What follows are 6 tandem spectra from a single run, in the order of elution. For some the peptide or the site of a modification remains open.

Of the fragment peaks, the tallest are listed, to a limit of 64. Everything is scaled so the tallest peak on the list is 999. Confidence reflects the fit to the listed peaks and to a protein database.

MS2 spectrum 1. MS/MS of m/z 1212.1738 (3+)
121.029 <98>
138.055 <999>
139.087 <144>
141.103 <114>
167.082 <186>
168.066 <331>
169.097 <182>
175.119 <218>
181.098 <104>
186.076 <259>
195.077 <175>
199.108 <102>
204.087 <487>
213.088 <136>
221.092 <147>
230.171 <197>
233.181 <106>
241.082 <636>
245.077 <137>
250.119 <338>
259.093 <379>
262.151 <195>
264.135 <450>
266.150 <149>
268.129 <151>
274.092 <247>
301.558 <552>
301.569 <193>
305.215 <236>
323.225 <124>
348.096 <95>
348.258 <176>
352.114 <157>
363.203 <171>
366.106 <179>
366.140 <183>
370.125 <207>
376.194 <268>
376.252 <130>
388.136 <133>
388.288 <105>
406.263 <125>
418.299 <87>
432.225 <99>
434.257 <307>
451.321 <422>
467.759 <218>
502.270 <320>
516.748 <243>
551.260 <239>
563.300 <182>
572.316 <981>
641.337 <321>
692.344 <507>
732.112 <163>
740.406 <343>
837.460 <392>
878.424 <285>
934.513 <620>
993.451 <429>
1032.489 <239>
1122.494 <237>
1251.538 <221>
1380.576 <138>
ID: [TMTpro]-EEEWDEEEEEESDVPAPTS[Phospho]PPVS[Phospho]PVNSR selected as M+1 (probable, 90%); [TMTpro]-EEEWDEEEEEESDVPAPT[Phospho]SPPVS[Phospho]PVNSR selected as M+1 (unlikely, 5%)
Species: Mus musculus
Fragment ions for the first candidate:
121.029 <98> none
138.055 <999> none
139.087 <144> none
141.103 <114> int(PA-CO)
167.082 <186> none
168.066 <331> none
169.097 <182> int(PA)
175.119 <218> y1
181.098 <104> int(PT-H2O)
186.076 <259> none
195.077 <175> none
199.108 <102> int(PT)
204.087 <487> none
213.088 <136> none
221.092 <147> none
230.171 <197> none
233.181 <106> none
241.082 <636> int(EE-H2O)
245.077 <137> int(DE)
250.119 <338> none
259.093 <379> int(EE)
262.151 <195> y2
264.135 <450> none
266.150 <149> int(PAP)
268.129 <151> none
274.092 <247> none
301.558 <552> none
301.569 <193> none
305.215 <236> whole tag
323.225 <124> none
348.096 <95> int(PTS[Phospho]-H2O)
348.258 <176> none
352.114 <157> none
363.203 <171> none
366.106 <179> int(PTS[Phospho])
366.140 <183> none
370.125 <207> int(EEE-H2O)
376.194 <268> y3
376.252 <130> none
388.136 <133> int(EEE)
388.288 <105> none
406.263 <125> a1
418.299 <87> none
432.225 <99> none
434.257 <307> b1
451.321 <422> none
467.759 <218> y9-H3PO4++
502.270 <320> none
516.748 <243> y9++
551.260 <239> y10-H3PO4++
563.300 <182> b2
572.316 <981> y5
641.337 <321> y6-H3PO4
692.344 <507> b3
732.112 <163> none
740.406 <343> y7-H3PO4
837.460 <392> y8-H3PO4
878.424 <285> b4
934.513 <620> y9-H3PO4
993.451 <429> b5
1032.489 <239> y9
1122.494 <237> b6
1251.538 <221> b7
1380.576 <138> b8

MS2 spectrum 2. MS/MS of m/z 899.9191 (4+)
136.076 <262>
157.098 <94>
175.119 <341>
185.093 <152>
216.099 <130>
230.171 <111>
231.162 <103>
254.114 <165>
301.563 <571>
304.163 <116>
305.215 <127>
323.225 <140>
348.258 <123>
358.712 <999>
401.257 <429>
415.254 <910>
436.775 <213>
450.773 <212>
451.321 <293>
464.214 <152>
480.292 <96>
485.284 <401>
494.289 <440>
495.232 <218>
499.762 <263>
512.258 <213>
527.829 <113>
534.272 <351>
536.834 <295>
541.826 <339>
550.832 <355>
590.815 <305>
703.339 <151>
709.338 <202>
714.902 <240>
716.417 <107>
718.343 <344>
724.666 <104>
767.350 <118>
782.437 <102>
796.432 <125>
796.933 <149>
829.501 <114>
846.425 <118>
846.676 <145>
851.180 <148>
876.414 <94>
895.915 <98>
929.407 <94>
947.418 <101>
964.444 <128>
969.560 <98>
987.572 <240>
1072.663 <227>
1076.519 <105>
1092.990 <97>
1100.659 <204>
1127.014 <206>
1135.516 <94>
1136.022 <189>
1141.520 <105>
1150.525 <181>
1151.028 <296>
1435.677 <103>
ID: [TMTpro]-RWS[Phospho]LASLPSSGYGTNTPSSTVSSSSS[Phospho]SRER selected as M+1 (unlikely, 20%); [TMTpro]-RWS[Phospho]LASLPSSGYGTNTPSSTVSSSSSS[Phospho]RER selected as M+1 (unlikely, 15%); [TMTpro]-RWS[Phospho]LASLPSSGYGTNTPSSTVSSSS[Phospho]SSRER selected as M+1 (unlikely, 15%); [TMTpro]-RWS[Phospho]LASLPSSGYGTNTPSSTVSS[Phospho]SSSSRER selected as M+1 (unlikely, 10%); something unlisted (possible, 40%)
Fragment ions for the first candidate:
136.076 <262> imm. Y
157.098 <94> int(PS-CO)
175.119 <341> y1
185.093 <152> int(PS)
216.099 <130> int(TN)
230.171 <111> none
231.162 <103> b1++
254.114 <165> none
301.563 <571> none
304.163 <116> y2
305.215 <127> whole tag
323.225 <140> none
348.258 <123> none
358.712 <999> b3-H3PO4++
401.257 <429> none
415.254 <910> b4-H3PO4++
436.775 <213> none
450.773 <212> b5-H3PO4++
451.321 <293> none
464.214 <152> none
480.292 <96> none
485.284 <401> none
494.289 <440> b6-H3PO4++
495.232 <218> none
499.762 <263> b5++
512.258 <213> none
527.829 <113> none
534.272 <351> b6-H2O++
536.834 <295> none
541.826 <339> none
550.832 <355> b7-H3PO4++
590.815 <305> b7-H2O++
703.339 <151> y6-H3PO4
709.338 <202> none
714.902 <240> b11-H3PO4++
716.417 <107> b3-H3PO4
718.343 <344> y14-H3PO4++
724.666 <104> none
767.350 <118> none
782.437 <102> none
796.432 <125> b12-H3PO4++
796.933 <149> b12-H3PO4++ M+1
829.501 <114> b4-H3PO4
846.425 <118> none
846.676 <145> none
851.180 <148> none
876.414 <94> y17-H3PO4++
895.915 <98> none
929.407 <94> none
947.418 <101> none
964.444 <128> y9-H3PO4
969.560 <98> none
987.572 <240> b6-H3PO4
1072.663 <227> none
1076.519 <105> none
1092.990 <97> none
1100.659 <204> b7-H3PO4
1127.014 <206> none
1135.516 <94> none
1136.022 <189> none
1141.520 <105> none
1150.525 <181> y23-H3PO4++
1151.028 <296> y23-H3PO4++ M+1
1435.677 <103> y14-H3PO4

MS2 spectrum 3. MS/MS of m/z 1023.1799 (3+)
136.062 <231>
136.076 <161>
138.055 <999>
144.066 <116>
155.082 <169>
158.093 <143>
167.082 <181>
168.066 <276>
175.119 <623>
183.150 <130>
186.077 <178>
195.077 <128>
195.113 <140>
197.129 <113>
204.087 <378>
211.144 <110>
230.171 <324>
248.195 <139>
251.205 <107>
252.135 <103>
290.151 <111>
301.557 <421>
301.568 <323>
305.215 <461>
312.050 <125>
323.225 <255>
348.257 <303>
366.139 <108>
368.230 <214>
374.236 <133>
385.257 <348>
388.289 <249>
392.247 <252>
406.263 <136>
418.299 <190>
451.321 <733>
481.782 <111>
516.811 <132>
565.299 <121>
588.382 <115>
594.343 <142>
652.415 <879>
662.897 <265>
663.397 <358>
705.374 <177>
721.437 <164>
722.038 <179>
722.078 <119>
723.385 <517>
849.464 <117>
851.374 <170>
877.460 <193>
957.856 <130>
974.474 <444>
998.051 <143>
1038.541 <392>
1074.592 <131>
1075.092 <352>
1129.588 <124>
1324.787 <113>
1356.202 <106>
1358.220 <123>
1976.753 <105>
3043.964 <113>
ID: [TMTpro]-STTEPGPPGYSVS[Phospho]PPVPGRS[Phospho]PGLPIR selected as M+1 (likely, 65%); [TMTpro]-STTEPGPPGYS[Phospho]VSPPVPGRS[Phospho]PGLPIR selected as M+1 (unlikely, 15%); [TMTpro]-STTEPGPPGY[Phospho]SVSPPVPGRS[Phospho]PGLPIR selected as M+1 (unlikely, 10%)
Species: Mus musculus
Fragment ions for the first candidate:
136.062 <231> none
136.076 <161> imm. Y
138.055 <999> none
144.066 <116> none
155.082 <169> none
158.093 <143> y1-NH3
167.082 <181> none
168.066 <276> none
175.119 <623> y1
183.150 <130> none
186.077 <178> none
195.077 <128> none
195.113 <140> none
197.129 <113> none
204.087 <378> none
211.144 <110> none
230.171 <324> none
248.195 <139> none
251.205 <107> none
252.135 <103> int(PGP)
290.151 <111> none
301.557 <421> none
301.568 <323> none
305.215 <461> whole tag
312.050 <125> none
323.225 <255> none
348.257 <303> none
366.139 <108> none
368.230 <214> y3-NH3
374.236 <133> none
385.257 <348> y3
388.289 <249> none
392.247 <252> b1
406.263 <136> none
418.299 <190> none
451.321 <733> none
481.782 <111> none
516.811 <132> none
565.299 <121> y10++
588.382 <115> none
594.343 <142> b3
652.415 <879> y6
662.897 <265> y13-H3PO4++
663.397 <358> y13-H3PO4++ M+1
705.374 <177> b4-H2O
721.437 <164> y7-H3PO4
722.038 <179> none
722.078 <119> none
723.385 <517> b4
849.464 <117> a6
851.374 <170> none
877.460 <193> b6
957.856 <130> none
974.474 <444> none
998.051 <143> none
1038.541 <392> none
1074.592 <131> none
1075.092 <352> none
1129.588 <124> y10
1324.787 <113> y13-H3PO4
1356.202 <106> none
1358.220 <123> none
1976.753 <105> none
3043.964 <113> none

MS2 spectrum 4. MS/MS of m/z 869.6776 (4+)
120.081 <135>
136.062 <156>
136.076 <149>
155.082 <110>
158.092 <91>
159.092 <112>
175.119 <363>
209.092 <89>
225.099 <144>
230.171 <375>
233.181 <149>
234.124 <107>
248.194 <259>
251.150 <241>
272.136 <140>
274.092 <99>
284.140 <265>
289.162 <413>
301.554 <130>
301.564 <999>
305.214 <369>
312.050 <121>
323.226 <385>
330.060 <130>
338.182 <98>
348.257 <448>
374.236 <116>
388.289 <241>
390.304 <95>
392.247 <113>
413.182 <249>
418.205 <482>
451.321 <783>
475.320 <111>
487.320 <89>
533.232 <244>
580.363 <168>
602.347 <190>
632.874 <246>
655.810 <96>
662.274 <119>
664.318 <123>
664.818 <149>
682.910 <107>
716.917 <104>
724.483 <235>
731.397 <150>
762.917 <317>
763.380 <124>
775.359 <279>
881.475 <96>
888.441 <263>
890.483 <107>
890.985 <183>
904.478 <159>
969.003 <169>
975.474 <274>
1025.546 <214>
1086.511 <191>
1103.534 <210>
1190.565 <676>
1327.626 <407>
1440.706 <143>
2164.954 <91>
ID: [TMTpro]-S[Phospho]IDK[TMTpro]TEVC[Carbamidomethyl]PWEIHSQSLLEDENR selected as M+2 (probable, 85%); [TMTpro]-SIDK[TMTpro]T[Phospho]EVC[Carbamidomethyl]PWEIHSQSLLEDENR selected as M+2 (unlikely, 10%)
Species: Mus musculus
Fragment ions for the first candidate:
120.081 <135> none
136.062 <156> none
136.076 <149> none
155.082 <110> none
158.092 <91> y1-NH3
159.092 <112> imm. W
175.119 <363> y1
209.092 <89> none
225.099 <144> none
230.171 <375> none
233.181 <149> none
234.124 <107> none
248.194 <259> none
251.150 <241> none
272.136 <140> y2-NH3
274.092 <99> none
284.140 <265> none
289.162 <413> y2
301.554 <130> none
301.564 <999> none
305.214 <369> whole tag
312.050 <121> none
323.226 <385> none
330.060 <130> none
338.182 <98> int(IHS)
348.257 <448> none
374.236 <116> none
388.289 <241> none
390.304 <95> none
392.247 <113> none
413.182 <249> int(PWE)
418.205 <482> y3
451.321 <783> none
475.320 <111> none
487.320 <89> b2-H3PO4
533.232 <244> y4
580.363 <168> none
602.347 <190> b3-H3PO4
632.874 <246> b6-H3PO4++
655.810 <96> none
662.274 <119> y5
664.318 <123> y11++
664.818 <149> y11++ M+1
682.910 <107> none
716.917 <104> none
724.483 <235> none
731.397 <150> b7++
762.917 <317> none
763.380 <124> none
775.359 <279> y6
881.475 <96> none
888.441 <263> y7
890.483 <107> none
890.985 <183> none
904.478 <159> none
969.003 <169> none
975.474 <274> y8
1025.546 <214> none
1086.511 <191> y9-NH3
1103.534 <210> y9
1190.565 <676> y10
1327.626 <407> y11
1440.706 <143> y12
2164.954 <91> none

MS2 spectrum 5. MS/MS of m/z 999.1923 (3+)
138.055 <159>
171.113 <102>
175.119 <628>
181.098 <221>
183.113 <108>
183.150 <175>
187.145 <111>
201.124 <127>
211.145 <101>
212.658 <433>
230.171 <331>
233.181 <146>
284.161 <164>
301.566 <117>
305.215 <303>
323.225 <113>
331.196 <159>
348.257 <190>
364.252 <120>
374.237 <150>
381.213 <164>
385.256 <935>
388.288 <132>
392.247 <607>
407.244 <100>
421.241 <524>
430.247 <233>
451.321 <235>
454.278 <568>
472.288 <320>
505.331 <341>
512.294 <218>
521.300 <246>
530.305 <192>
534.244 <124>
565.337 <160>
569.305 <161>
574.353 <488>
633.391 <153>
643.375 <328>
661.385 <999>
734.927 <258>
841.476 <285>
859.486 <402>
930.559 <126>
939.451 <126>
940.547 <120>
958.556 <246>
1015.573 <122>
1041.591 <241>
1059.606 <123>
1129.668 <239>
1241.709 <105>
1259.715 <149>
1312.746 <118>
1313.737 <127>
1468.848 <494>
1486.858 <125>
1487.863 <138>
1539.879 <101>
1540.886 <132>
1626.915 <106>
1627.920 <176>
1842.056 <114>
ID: [TMTpro]-SLS[Phospho]SPTVTLSAPLEGAK[TMTpro]DS[Phospho]PIR selected as M+1 (likely, 65%); [TMTpro]-SLSS[Phospho]PTVTLSAPLEGAK[TMTpro]DS[Phospho]PIR selected as M+1 (unlikely, 35%)
Species: Mus musculus
Fragment ions for the first candidate:
138.055 <159> none
171.113 <102> none
175.119 <628> y1
181.098 <221> none
183.113 <108> int(TV-H2O)
183.150 <175> int(PL-CO)
187.145 <111> none
201.124 <127> int(TV)
211.145 <101> int(PL)
212.658 <433> none
230.171 <331> none
233.181 <146> none
284.161 <164> none
301.566 <117> none
305.215 <303> whole tag
323.225 <113> none
331.196 <159> none
348.257 <190> none
364.252 <120> a1
374.237 <150> none
381.213 <164> none
385.256 <935> y3
388.288 <132> none
392.247 <607> b1
407.244 <100> none
421.241 <524> none
430.247 <233> none
451.321 <235> none
454.278 <568> y4-H3PO4
472.288 <320> none
505.331 <341> b2
512.294 <218> none
521.300 <246> none
530.305 <192> none
534.244 <124> y4-H2O
565.337 <160> y8-H3PO4++
569.305 <161> y5-H3PO4
574.353 <488> b3-H3PO4
633.391 <153> none
643.375 <328> none
661.385 <999> b4-H3PO4
734.927 <258> y11-H3PO4++
841.476 <285> none
859.486 <402> b6-H3PO4
930.559 <126> none
939.451 <126> b6-H2O
940.547 <120> none
958.556 <246> b7-H3PO4
1015.573 <122> none
1041.591 <241> none
1059.606 <123> b8-H3PO4
1129.668 <239> y8-H3PO4
1241.709 <105> none
1259.715 <149> b10-H3PO4
1312.746 <118> none
1313.737 <127> none
1468.848 <494> y11-H3PO4
1486.858 <125> none
1487.863 <138> none
1539.879 <101> y12-H3PO4
1540.886 <132> b13-H3PO4
1626.915 <106> y13-H3PO4
1627.920 <176> y13-H3PO4 M+1
1842.056 <114> none

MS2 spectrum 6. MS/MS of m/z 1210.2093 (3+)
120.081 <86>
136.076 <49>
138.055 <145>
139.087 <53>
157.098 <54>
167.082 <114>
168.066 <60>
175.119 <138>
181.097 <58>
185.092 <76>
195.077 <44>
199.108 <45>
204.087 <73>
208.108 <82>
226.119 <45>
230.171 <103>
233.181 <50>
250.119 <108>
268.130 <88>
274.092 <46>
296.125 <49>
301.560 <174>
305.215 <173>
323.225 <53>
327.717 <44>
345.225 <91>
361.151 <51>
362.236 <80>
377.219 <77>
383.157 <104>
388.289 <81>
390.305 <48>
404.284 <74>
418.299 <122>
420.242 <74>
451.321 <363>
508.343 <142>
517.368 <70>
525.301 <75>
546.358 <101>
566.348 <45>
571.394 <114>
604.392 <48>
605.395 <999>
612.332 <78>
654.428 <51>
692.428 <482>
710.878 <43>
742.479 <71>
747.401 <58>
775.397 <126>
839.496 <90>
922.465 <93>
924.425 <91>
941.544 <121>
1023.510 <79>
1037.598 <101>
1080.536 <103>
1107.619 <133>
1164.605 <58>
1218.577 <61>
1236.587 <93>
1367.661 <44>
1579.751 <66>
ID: [TMTpro]-DTSSNDINGGVEPT[Phospho]PSTVST[Phospho]PS[Phospho]PSADLLGLR (unlikely, 15%); [TMTpro]-DTSSNDINGGVEPTPSTVS[Phospho]T[Phospho]PS[Phospho]PSADLLGLR (unlikely, 10%); [TMTpro]-DTSSNDINGGVEPTPS[Phospho]TVST[Phospho]PS[Phospho]PSADLLGLR (unlikely, 5%); [TMTpro]-DTSSNDINGGVEPTPST[Phospho]VST[Phospho]PS[Phospho]PSADLLGLR (unlikely, 5%); something unlisted (likely, 65%)
Fragment ions for the first candidate:
120.081 <86> none
136.076 <49> none
138.055 <145> none
139.087 <53> none
157.098 <54> none
167.082 <114> none
168.066 <60> none
175.119 <138> y1
181.097 <58> none
185.092 <76> none
195.077 <44> none
199.108 <45> none
204.087 <73> none
208.108 <82> none
226.119 <45> none
230.171 <103> none
233.181 <50> none
250.119 <108> none
268.130 <88> none
274.092 <46> none
296.125 <49> none
301.560 <174> none
305.215 <173> whole tag
323.225 <53> none
327.717 <44> none
345.225 <91> y3
361.151 <51> none
362.236 <80> none
377.219 <77> none
383.157 <104> none
388.289 <81> none
390.305 <48> none
404.284 <74> none
418.299 <122> none
420.242 <74> b1
451.321 <363> none
508.343 <142> none
517.368 <70> none
525.301 <75> none
546.358 <101> none
566.348 <45> none
571.394 <114> y5
604.392 <48> none
605.395 <999> none
612.332 <78> none
654.428 <51> none
692.428 <482> none
710.878 <43> none
742.479 <71> none
747.401 <58> none
775.397 <126> none
839.496 <90> none
922.465 <93> none
924.425 <91> b6
941.544 <121> y9
1023.510 <79> none
1037.598 <101> none
1080.536 <103> none
1107.619 <133> y11-H3PO4
1164.605 <58> none
1218.577 <61> none
1236.587 <93> none
1367.661 <44> none
1579.751 <66> none

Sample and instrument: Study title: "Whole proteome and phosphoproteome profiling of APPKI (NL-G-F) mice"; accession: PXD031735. Sample species: Mus musculus. Experimental condition: material: brain. The digest was prepared with trypsin. Spectra were recorded on Q Exactive HF using HCD fragmentation.